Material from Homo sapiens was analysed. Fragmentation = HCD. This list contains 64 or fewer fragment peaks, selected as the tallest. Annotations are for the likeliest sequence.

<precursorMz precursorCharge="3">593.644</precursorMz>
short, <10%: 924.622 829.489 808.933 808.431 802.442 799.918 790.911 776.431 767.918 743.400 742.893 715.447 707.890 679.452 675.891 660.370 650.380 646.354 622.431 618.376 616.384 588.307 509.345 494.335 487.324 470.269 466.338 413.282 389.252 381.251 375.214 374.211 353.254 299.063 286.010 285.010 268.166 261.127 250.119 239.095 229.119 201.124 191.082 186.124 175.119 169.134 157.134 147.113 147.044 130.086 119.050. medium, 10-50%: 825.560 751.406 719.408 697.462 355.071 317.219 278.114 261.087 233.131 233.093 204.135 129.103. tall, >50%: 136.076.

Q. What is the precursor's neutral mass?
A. That works out to 1777.910 Da: (m/z − 1.00728) × 3.

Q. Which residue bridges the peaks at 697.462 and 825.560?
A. The observed gap, 128.098, agrees with the residue mass of lysine (K), 128.095.

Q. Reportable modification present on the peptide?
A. Yes. Modification(s): oxidation on M7.

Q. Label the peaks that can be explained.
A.
147.11 → y1
204.14 → y2
317.22 → y3
487.32 → y5
697.46 → y7
825.56 → y8
413.28 → y8^2
924.62 → y9
650.38 → y12^2
707.89 → y13^2
751.41 → y14^2
808.43 → y15^2
278.11 → b2
129.10 → y1-H2O
130.09 → y1-NH3
186.12 → y2-H2O
618.38 → y12-CH4SO^2
675.89 → y13-CH4SO^2
719.41 → y14-CH4SO^2
742.89 → y14-NH3^2
776.43 → y15-CH4SO^2
799.92 → y15-NH3^2
261.09 → b2-NH3
250.12 → a2
268.17 → internal PLG
381.25 → internal PLGL
494.34 → internal PLGLL
136.08 → imm(Y)
743.40 → y14-NH3^2 isotope
808.93 → y15^2 isotope

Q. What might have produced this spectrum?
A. YNSDNNM[Oxidation]VKPLGLLGK (near certain, 99%)

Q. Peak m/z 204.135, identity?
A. m/z 204.135 is y2: the last 2 residues (GK), charge 1+.